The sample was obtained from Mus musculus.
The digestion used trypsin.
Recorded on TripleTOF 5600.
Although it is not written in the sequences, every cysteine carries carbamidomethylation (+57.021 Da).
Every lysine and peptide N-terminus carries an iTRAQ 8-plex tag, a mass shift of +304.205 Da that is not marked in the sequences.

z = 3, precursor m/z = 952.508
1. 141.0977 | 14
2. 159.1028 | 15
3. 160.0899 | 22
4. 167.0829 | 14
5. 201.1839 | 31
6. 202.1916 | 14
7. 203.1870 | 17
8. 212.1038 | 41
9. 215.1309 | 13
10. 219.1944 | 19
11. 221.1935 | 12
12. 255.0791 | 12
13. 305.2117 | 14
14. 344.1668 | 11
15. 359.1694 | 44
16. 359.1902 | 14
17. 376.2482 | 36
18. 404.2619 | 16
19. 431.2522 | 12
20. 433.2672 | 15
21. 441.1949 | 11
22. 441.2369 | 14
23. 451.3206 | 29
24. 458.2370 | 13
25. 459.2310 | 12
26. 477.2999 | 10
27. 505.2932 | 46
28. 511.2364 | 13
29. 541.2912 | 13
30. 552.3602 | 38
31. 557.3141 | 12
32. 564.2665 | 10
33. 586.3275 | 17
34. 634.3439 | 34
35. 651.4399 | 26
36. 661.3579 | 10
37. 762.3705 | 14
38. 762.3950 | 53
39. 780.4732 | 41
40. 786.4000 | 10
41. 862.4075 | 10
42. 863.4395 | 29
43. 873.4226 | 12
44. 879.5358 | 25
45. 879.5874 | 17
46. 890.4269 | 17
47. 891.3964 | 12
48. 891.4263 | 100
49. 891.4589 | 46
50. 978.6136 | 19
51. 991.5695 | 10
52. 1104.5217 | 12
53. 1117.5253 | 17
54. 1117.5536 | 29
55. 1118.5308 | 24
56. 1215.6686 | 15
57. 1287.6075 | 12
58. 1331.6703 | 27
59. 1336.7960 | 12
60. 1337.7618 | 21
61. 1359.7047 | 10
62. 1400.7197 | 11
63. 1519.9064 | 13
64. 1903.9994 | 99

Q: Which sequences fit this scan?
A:
1) AEEQEPELTSTPNFVVEVTK (prob. 0.99)

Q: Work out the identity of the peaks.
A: y_1 451.3206; y_2 552.3602; y_3 651.4399; y_4 780.4732; y_5 879.5358; y_6 978.6136; y_9 1336.7960; b_1 376.2482; b_2 505.2932; b_3 634.3439; b_4 762.3950; b_5 891.4263; b_7 1117.5253; b_9 1331.6703; b_5-H2O 873.4226; a_2 477.2999; a_5 863.4395; PNF internal 359.1694; PELT internal 441.2369; PNFV internal 458.2370; cleaved tag 305.2117

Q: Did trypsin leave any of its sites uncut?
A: Missed cleavages: none.